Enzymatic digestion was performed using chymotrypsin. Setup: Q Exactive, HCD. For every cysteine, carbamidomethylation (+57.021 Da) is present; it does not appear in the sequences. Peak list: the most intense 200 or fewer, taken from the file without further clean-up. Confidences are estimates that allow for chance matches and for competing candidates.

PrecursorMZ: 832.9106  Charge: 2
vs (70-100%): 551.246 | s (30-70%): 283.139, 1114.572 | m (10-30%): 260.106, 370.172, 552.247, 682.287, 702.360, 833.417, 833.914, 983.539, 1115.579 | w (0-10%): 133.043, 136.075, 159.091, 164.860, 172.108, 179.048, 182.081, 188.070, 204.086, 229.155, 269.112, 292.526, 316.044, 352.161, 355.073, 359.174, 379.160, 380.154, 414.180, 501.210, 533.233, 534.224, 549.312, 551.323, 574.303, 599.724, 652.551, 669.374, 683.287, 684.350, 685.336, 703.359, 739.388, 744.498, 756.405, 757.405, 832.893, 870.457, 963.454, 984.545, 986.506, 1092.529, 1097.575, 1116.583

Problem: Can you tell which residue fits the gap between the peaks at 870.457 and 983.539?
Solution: A gap of 113.082 fits leucine or isoleucine (L/I), residue mass 113.084.

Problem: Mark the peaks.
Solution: 182.08 [y1], 269.11 [y2], 551.25 [y5], 682.29 [y6], 963.45 [y9], 260.11 [b2], 359.17 [b3], 574.30 [b5], 702.36 [b6], 870.46 [b8], 983.54 [b9], 1114.57 [b10], 379.16 [y3-H2O], 533.23 [y5-H2O], 534.22 [y5-NH3], 684.35 [b6-H2O], 685.34 [b6-NH3], 283.14 [PGQ internal], 370.17 [PGQS internal], 414.18 [MPGQ internal], 133.04 [Imm-C(cam)], 136.08 [Imm-Y], 552.25 [y5 iso1], 683.29 [y6 iso1], 703.36 [b6 iso1], 984.55 [b9 iso1], 1115.58 [b10 iso1], 1116.58 [b10 iso2]

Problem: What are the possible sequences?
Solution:
  VCVSKQPAIMPGQSY, probability 0.99

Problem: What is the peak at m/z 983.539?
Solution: The signal at m/z 983.539 corresponds to b9, namely the first 9 residues (VCVSKQPAI), charge 1+.

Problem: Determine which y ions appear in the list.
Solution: y1, y2, y5, y6 and y9.

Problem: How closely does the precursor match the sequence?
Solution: Theory gives m/z 832.9104; the error is then +0.3 ppm.

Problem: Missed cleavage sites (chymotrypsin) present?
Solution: There are none.